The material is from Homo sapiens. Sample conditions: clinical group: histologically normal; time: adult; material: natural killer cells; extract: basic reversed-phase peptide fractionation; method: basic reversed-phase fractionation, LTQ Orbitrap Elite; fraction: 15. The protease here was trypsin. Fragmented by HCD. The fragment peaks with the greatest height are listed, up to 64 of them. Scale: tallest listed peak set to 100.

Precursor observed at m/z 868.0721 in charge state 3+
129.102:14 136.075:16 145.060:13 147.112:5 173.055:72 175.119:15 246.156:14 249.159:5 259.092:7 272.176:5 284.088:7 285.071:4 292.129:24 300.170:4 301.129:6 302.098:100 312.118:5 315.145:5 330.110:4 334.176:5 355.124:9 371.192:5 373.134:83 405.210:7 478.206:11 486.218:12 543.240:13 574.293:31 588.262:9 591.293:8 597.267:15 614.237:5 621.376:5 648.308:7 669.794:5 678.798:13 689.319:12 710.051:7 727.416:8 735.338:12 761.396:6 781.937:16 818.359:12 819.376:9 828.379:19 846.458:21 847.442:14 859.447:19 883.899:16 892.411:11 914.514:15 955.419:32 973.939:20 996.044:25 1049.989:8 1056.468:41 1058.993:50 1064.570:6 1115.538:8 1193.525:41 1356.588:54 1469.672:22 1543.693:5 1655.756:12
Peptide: (+43.01)-EEALGLYQWIYHTHEDAQEAR, almost certain, 99%
Explained intensity: 81%; Neutral mass: 2601.194 Da; Order taken from the database: A17-E19
Peak identities:
mz,ion
175.119,y1
246.156,y2
574.293,y5
689.319,y6
818.359,y7
955.419,y8
1056.468,y9
1193.525,y10
597.267,y10++
1356.588,y11
678.798,y11++
1469.672,y12
735.338,y12++
1655.756,y13
828.379,y13++
892.411,y14++
973.939,y15++
1058.993,y17++
1115.538,y18++
173.055,b1
302.098,b2
373.134,b3
486.218,b4
543.240,b5
588.262,y10-H2O++
669.794,y11-H2O++
883.899,y14-NH3++
1049.989,y17-H2O++
284.088,b2-H2O
355.124,b3-H2O
145.060,a1
272.176,internal-WI-CO
292.129,internal-YQ
300.170,internal-WI
301.129,internal-YH
315.145,internal-QW
334.176,internal-GLY
371.192,internal-EALG
405.210,internal-LYQ
478.206,internal-YQW
591.293,internal-LYQW
136.075,imm(Y)